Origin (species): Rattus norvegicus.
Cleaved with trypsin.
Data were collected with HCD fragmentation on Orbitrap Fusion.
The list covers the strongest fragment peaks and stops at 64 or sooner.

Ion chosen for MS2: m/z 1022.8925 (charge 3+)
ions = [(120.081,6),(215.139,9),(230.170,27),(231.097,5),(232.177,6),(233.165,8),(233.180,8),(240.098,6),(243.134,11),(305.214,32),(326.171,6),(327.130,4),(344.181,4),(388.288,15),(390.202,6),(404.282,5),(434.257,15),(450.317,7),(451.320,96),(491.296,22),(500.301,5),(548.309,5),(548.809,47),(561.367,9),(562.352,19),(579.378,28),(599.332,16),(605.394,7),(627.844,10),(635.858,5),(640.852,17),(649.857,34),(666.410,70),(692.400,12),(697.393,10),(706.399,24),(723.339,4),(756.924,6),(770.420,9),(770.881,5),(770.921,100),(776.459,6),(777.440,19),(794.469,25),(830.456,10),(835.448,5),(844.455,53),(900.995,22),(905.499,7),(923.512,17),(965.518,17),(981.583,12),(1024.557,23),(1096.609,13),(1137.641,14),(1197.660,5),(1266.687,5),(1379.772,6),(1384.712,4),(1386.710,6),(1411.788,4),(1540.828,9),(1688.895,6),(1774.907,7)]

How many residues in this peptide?
It contains 18 residues.

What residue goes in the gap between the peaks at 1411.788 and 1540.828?
Observed difference: 129.040. Matching residue: glutamate (E). Residue mass: 129.043.

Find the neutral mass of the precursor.
Applying (m/z − 1.00728) × 3 yields 3065.656 Da.

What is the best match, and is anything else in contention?
[TMTpro]-EK[TMTpro]DDTTIEFLELTEQSQK[TMTpro] (secure, 99%)

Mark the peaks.
770.921 b8²⁺, 451.320 y1, 666.410 y3, 844.455 b9²⁺, 548.809 b4²⁺, 649.857 b6²⁺, 305.214 cleaved tag, 579.378 y2, 794.469 y4, 706.399 b7²⁺, 1024.557 y6, 900.995 b10²⁺, 491.296 b3²⁺, 562.352 y2-NH3, 777.440 y4-NH3, 640.852 b6-H2O²⁺, 965.518 b11²⁺, 923.512 y5, 599.332 b5²⁺, 434.257 b1, 1137.641 y7, 1096.609 b4, 981.583 b3, 243.134 int. IE, 697.393 b7-H2O²⁺, 1540.828 b8, 561.367 y2-H2O, 215.139 int. TI, 905.499 y5-H2O, 390.202 int. IEF, 326.171 int. TIE-H2O, 120.081 imm F, 776.459 y4-H2O, 1379.772 y9, 835.448 b9-H2O²⁺, 1266.687 y8, 231.097 int. TE, 1197.660 b5, 344.181 int. TIE, 1411.788 b7

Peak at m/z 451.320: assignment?
The peak at m/z 451.320 is y1: the last residue (K), charge 1+.

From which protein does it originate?
A-kinase anchoring protein 9 (Akap9, A0A0G2K548), residues 207 to 224.

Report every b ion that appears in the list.
b1, b3, b4, b5, b6, b7, b8, b9, b10 and b11.

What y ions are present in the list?
y1, y2, y3, y4, y5, y6, y7, y8 and y9.